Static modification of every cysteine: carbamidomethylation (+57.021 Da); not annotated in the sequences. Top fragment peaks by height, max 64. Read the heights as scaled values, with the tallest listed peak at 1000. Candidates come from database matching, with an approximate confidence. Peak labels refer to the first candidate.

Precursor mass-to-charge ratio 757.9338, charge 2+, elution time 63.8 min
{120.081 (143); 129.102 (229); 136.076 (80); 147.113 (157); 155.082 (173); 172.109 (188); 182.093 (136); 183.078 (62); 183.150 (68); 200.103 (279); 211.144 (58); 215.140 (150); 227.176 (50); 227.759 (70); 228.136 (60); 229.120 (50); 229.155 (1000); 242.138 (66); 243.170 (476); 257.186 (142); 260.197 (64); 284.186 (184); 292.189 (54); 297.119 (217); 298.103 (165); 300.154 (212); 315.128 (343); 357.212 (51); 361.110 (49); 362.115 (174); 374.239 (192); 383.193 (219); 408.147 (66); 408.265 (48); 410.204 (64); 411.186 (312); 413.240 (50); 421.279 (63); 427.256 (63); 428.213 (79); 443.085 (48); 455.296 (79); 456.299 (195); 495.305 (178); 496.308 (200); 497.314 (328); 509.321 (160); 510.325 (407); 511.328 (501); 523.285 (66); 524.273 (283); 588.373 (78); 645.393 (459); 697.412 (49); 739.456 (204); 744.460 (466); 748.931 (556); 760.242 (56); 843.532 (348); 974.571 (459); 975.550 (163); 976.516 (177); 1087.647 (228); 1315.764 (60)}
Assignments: y1 at 147.113, y2 at 260.197, y3 at 374.239, y5 at 588.373, y6 at 645.393, y7 at 744.460, y8 at 843.532, y9 at 974.571, y10 at 1087.647, y12 at 1315.764, b2 at 200.103, b3 at 315.128, b4 at 428.213, y1-18 at 129.102, y2-17 at 243.170, y3-17 at 357.212, b2-18 at 182.093, b2-17 at 183.078, b3-18 at 297.119, b3-17 at 298.103, b4-18 at 410.204, b4-17 at 411.186, b5-18 at 523.285, b5-17 at 524.273, a2 at 172.109, parent-18(2+) at 748.931, int. TI at 215.140, int. LL at 227.176, int. IN at 228.136, int. DL at 229.120, int. ADL at 300.154, int. ADLL at 413.240
Peptide: QADLLMVVGTINLK
ID confidence: confident, 99%
Precursor error: -0.5 ppm
Backbone bonds with an ion: 11 of 13
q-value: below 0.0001
Species: Myxococcus xanthus
Order not fixed by the main ion series: Q1-A2, T10-I11

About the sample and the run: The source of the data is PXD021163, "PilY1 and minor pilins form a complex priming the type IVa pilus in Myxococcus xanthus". The sample is from Myxococcus xanthus DK 1622. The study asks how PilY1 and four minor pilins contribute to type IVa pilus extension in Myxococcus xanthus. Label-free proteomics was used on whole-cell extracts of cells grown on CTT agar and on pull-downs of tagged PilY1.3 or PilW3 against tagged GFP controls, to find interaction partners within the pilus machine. The sample: strain: DK1622 derivative. Digestion was done with trypsin. Measured on Q Exactive.